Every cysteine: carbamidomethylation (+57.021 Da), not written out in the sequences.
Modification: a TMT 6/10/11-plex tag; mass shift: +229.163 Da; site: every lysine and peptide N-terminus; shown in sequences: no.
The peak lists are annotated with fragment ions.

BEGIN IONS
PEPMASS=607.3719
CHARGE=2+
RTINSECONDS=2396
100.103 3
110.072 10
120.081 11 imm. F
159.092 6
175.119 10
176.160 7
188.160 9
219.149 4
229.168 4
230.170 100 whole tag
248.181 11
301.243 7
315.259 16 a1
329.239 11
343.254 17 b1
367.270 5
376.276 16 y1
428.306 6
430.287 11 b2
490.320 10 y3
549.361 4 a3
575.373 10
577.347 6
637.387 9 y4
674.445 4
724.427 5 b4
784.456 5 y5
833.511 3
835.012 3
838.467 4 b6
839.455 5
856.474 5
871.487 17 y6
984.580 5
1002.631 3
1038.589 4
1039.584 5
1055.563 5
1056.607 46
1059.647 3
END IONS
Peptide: LSFFGGK - tentative, 50%; SLFFGGK - doubtful, 25%
Neutral mass: 1212.729 Da

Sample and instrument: The sample is from Homo sapiens. Sample details: run type: fraction series; material: synovial tissue; mixed groups: rheumatoid arthritis pools and osteoarthritis pools; extract: high pH reversed-phase peptide fraction. The peptides come from proteins digested with trypsin. The measurements used Q Exactive as the mass spectrometer and HCD for fragmentation.